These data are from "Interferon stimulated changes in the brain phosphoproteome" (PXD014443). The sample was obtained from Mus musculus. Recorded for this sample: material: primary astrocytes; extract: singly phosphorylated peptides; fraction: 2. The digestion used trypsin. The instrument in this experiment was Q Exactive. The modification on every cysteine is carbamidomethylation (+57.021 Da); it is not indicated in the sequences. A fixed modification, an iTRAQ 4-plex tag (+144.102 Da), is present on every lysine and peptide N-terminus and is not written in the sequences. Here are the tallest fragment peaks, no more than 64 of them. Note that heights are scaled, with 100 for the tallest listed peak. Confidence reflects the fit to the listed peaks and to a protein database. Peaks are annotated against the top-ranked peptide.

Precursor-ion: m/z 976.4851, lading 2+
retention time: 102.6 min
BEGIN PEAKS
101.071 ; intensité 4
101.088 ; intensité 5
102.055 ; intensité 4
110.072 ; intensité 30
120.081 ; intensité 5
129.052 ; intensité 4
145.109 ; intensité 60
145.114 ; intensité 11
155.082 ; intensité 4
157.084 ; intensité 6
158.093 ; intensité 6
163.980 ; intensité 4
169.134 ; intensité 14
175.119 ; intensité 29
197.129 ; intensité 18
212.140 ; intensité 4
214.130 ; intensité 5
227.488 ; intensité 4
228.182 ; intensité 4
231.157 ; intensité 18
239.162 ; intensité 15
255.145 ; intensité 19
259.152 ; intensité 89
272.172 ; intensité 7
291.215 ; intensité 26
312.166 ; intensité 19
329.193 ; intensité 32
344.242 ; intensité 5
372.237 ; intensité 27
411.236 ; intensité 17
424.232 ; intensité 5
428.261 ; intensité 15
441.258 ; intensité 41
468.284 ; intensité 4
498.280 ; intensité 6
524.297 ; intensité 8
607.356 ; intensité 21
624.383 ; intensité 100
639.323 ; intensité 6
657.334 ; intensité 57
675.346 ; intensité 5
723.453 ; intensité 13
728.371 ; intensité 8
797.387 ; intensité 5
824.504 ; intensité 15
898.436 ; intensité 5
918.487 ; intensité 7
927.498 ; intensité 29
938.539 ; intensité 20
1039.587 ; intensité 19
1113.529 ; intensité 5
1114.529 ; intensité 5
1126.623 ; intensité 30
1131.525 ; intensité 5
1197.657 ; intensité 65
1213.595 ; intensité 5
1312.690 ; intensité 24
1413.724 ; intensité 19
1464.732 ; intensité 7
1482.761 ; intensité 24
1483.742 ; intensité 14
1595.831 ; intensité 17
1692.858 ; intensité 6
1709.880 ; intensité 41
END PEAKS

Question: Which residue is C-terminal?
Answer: Residue: arginine (R).

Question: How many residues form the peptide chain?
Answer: Length: 17 residues.

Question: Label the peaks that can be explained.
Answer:
y1 +R 175.119
y2 +P 272.172
y3 +G 329.193
y4 +V 428.261
y6 +PV 624.383
y7 +V 723.453
y8 +T 824.504
y9 +N 938.539
y10 +T 1039.587
y11 +S 1126.623
y12 +A 1197.657
y13 +D 1312.690
y14 +T 1413.724
b1 +N 259.152
b2 +L 372.237
y1-NH3 158.093
y2-NH3 255.145
y3-NH3 312.166
y4-NH3 411.236
y6-NH3 607.356
y15-H3PO4 1482.761
y16-H3PO4 1595.831
b3-H3PO4 441.258
b5-H3PO4 657.334
b6-H3PO4 728.371
a1 231.157
a2 344.242
p-H3PO4++ 927.498
internal-GP 155.082
internal-VP-CO 169.134
internal-VP 197.129
cleaved tag 145.109

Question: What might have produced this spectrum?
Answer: NLS[Phospho]TDASTNTVPVVGPR (high)